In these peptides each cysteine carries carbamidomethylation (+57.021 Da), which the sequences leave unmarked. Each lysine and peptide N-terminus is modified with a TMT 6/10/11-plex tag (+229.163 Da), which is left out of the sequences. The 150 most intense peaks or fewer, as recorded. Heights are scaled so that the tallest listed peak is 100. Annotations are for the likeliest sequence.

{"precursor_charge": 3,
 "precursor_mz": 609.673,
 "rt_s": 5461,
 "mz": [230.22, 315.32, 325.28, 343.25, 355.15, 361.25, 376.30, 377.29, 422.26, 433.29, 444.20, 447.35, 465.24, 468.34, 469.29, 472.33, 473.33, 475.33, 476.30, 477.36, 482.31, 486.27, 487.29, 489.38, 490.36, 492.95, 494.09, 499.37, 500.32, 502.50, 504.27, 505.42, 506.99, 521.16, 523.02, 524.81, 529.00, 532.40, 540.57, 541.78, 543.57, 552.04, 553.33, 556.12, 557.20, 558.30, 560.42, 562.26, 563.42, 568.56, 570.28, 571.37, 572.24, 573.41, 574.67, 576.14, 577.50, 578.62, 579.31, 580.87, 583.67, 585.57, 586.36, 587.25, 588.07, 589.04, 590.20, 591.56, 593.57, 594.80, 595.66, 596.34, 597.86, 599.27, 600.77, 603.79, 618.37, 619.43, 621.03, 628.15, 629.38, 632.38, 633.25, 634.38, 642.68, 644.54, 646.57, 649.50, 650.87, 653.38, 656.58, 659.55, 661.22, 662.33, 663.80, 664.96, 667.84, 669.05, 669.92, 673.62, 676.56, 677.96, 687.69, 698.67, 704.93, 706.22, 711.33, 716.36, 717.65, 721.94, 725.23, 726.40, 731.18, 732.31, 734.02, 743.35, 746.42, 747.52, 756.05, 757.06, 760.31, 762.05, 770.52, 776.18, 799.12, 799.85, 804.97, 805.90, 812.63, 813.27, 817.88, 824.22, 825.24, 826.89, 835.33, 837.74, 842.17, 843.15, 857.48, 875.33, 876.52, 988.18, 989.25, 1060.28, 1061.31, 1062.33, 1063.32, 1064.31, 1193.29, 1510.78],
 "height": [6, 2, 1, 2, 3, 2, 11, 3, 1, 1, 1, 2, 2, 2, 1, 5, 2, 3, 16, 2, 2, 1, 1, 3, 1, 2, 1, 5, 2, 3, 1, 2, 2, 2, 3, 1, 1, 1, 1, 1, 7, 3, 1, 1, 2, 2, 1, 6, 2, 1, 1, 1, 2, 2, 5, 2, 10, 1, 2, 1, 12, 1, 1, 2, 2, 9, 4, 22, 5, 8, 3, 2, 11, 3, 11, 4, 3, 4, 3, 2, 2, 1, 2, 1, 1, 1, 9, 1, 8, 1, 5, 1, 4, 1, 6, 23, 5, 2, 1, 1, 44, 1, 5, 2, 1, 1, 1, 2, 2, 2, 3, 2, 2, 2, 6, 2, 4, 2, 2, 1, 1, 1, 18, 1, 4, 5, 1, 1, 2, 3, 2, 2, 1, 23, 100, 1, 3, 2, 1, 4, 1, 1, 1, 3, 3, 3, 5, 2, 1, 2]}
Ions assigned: 476.30 [b2], 477.36 [b2 iso1], 499.37 [y4], 500.32 [y4 iso1], 502.50 [y6^2], 562.26 [a3], 572.24 [b3-H2O], 583.67 [y7^2], 591.56 [b6^2], 619.43 [y8^2], 646.57 [y5], 664.96 [b7^2], 676.56 [y9^2], 734.02 [y10^2], 770.52 [b9^2], 826.89 [b10^2]
Best match: MDNAYKFPNLR, probability 0.99
PTMs: only the fixed ones | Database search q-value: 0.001 | Source protein: Aldehyde oxidase (AOX1, Q06278) | Protein positions: 894-904 | Species: Homo sapiens | Measured neutral mass: 1825.997 Da

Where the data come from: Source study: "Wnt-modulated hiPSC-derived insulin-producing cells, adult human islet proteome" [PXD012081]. The sample under study is from Homo sapiens. Sample details: run type: fraction series; material: hiPSC-derived pancreatic endocrine cells and adult pancreatic islets (mixed in TMT pool); extract: basic pH reversed-phase peptide fraction. The digesting enzyme was trypsin. The peptide ions were fragmented by CID; the mass spectrometer was Orbitrap Fusion. Fragment masses are of low resolution, good to about 0.5 m/z.